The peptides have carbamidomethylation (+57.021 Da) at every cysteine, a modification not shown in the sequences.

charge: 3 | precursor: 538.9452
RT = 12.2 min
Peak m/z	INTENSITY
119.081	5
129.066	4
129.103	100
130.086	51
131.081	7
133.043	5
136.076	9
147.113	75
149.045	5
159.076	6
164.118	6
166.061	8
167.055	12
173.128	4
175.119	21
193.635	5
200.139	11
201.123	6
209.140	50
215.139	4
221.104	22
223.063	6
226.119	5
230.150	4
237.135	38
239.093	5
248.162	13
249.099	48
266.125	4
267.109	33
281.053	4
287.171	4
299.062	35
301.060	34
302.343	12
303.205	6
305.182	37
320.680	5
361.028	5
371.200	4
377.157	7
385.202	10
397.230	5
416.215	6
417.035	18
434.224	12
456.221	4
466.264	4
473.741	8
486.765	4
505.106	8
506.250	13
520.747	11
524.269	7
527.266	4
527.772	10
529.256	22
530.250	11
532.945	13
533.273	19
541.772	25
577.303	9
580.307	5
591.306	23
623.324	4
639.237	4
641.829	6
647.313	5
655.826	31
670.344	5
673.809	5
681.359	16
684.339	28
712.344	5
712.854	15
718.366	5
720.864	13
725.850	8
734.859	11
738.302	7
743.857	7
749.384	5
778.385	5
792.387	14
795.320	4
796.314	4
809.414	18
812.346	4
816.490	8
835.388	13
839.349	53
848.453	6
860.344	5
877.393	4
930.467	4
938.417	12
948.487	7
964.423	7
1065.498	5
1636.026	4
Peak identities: 147.113: y1 +K; 248.162: y2 +T; 305.182: y3 +G; 434.224: y4 +E; 718.366: y7 +NAV; 320.680: b5^2; 385.202: b6^2 +E; 506.250: b8^2 +QN; 541.772: b9^2 +A; 591.306: b10^2 +V; 655.826: b11^2 +E; 684.339: b12^2 +G; 734.859: b13^2 +T; 129.103: y1-H2O; 130.086: y1-NH3; 230.150: y2-H2O; 287.171: y3-H2O; 416.215: y4-H2O; 720.864: y13-H2O^2; 397.230: b3-NH3; 623.324: b5-NH3; 1065.498: b9-NH3; 647.313: b11-NH3^2; 725.850: b13-H2O^2; 532.945: precursor-H2O^3; 533.273: precursor-NH3^3
Hits:
1) RRTPEEQNAVEGTK	near certain, 99%
Chemical formula: C65H111N23O25 | Monoisotopic mass: 1613.8121 Da | Intensity explained: 39% | Cleavages seen: 9 of 13 | Precursor neutral mass: 1613.814 Da | Order not fixed by the main ion series: R1-E5

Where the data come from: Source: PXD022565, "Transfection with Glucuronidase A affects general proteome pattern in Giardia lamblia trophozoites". The material is from Giardia duodenalis assemblage B. Experimental condition: strain: WBC6; material: trophozoites; genotype: wild type (untransfected); medium: modified TYI-S-33. Proteins were digested with trypsin. Instrument: Q Exactive HF (fragmentation by HCD).